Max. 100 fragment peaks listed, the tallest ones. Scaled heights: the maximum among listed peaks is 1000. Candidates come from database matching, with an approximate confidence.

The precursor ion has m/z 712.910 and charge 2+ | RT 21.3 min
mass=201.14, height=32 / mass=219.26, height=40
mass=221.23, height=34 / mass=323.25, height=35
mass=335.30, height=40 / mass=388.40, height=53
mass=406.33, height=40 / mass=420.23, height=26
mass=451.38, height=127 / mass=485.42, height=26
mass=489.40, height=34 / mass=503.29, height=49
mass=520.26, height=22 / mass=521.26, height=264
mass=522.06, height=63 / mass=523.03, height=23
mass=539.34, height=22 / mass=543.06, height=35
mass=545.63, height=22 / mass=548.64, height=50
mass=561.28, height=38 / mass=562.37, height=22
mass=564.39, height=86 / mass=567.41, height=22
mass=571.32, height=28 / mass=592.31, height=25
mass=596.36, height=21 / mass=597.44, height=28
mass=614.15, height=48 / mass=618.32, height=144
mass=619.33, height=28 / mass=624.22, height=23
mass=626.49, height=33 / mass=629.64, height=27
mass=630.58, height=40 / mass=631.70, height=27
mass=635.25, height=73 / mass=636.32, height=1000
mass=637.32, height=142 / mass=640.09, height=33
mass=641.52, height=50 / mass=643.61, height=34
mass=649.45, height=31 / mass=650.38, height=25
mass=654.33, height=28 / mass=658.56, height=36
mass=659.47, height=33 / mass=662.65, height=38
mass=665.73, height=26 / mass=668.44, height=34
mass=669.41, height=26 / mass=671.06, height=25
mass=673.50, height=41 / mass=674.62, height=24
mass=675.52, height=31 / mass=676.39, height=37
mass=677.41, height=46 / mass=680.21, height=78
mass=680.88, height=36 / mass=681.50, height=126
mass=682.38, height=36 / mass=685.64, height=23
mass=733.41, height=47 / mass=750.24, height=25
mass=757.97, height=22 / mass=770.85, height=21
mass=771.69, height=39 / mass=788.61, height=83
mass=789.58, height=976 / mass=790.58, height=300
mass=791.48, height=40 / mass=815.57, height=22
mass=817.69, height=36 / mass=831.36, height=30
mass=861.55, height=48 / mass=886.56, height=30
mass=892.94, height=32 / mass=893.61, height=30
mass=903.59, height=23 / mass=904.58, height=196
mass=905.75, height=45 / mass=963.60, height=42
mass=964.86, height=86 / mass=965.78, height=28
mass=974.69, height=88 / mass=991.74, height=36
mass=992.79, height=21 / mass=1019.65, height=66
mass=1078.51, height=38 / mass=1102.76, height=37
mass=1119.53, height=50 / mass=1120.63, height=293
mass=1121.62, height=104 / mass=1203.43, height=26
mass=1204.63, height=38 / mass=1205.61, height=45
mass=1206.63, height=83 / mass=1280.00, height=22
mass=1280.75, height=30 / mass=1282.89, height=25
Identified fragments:
* 406.33 = b1
* 451.38 = y1
* 503.29 = b2-H2O
* 521.26 = b2
* 564.39 = y2
* 618.32 = b3-H2O
* 619.33 = b3-H2O isotope
* 636.32 = b3
* 637.32 = b3 isotope
* 675.52 = y3-NH3
* 733.41 = b4
* 789.58 = y4
* 790.58 = y4 isotope
* 861.55 = b5
* 886.56 = y5-H2O
* 904.58 = y5
* 905.75 = y5 isotope
* 974.69 = b6
* 1019.65 = y6
Top hit: [+304.2054]-TDDPQLK[+304.2054] [0.50]; or [+304.2054]-TDDPQIK[+304.2054] [0.50]
Mass alone cannot separate the I and L versions.
Neutral mass: 1423.805 Da

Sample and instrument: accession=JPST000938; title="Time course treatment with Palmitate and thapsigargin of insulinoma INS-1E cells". The material is from Rattus rattus. Recorded for this sample: material: INS-1E insulinoma cells; strain: INS-1E. Cleaved with trypsin. For these measurements the instrument was LTQ Orbitrap Velos and fragmentation was done by CID. Fragments were measured at unit resolution, so match them within 0.5 m/z.